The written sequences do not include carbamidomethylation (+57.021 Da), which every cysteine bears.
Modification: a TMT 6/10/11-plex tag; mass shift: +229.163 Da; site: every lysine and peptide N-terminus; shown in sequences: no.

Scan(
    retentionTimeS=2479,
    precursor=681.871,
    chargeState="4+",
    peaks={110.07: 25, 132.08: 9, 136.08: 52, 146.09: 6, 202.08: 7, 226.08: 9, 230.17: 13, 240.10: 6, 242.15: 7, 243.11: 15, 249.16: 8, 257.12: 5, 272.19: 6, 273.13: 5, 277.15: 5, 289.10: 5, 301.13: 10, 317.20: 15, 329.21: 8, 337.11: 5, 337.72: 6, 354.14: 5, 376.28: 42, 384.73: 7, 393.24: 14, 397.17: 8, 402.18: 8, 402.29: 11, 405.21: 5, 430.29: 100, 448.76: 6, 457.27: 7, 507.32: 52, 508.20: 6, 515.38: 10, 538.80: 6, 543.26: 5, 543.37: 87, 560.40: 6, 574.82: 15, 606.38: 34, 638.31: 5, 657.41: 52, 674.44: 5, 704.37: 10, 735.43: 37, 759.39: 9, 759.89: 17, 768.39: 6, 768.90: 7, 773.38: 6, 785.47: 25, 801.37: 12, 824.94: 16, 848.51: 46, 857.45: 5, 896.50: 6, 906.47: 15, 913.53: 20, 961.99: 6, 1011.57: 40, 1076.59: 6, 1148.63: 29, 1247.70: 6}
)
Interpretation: SLINQQYLQCVHYLEVMK
Probability: 99%
Close rivals: none close
Source protein: DinB family protein (EU348_14585, A0A411DPV2)
Residues: 121-138
Neutral mass: 2723.455 Da
Order not fixed by the main ion series: L8-Q9
What each peak is: 110.07 [immonium H], 136.08 [immonium Y], 230.17 [whole tag], 242.15 [int(LQ)], 243.11 [int(NQ)], 249.16 [int(YL-CO)], 257.12 [int(QQ)], 273.13 [int(HY-CO)], 277.15 [int(YL)], 289.10 [int(QC)], 301.13 [int(HY)], 317.20 [b1+], 376.28 [y1+], 397.17 [int(CVH)], 402.18 [int(LQC)], 402.29 [a2+], 405.21 [int(QYL)], 430.29 [b2+], 507.32 [y2+], 515.38 [a3+], 543.37 [b3+], 574.82 [y7++], 606.38 [y3+], 657.41 [b4+], 704.37 [y9++], 735.43 [y4+], 759.39 [y10-H2O++], 759.89 [y10-NH3++], 785.47 [b5+], 824.94 [y11++], 848.51 [y5+], 857.45 [b12++], 896.50 [b6-NH3+], 906.47 [y12++], 913.53 [b6+], 961.99 [y13-NH3++], 1011.57 [y6+], 1076.59 [b7+], 1148.63 [y7+], 1247.70 [y8+]

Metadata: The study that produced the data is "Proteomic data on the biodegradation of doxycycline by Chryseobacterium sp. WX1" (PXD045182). Species: Chryseobacterium sp. P567. Sample details: strain: WX1; material: cells; time: 24 h; medium: doxycycline degradation medium. For digestion, trypsin was used. Acquisition: HCD on Orbitrap Exploris 480.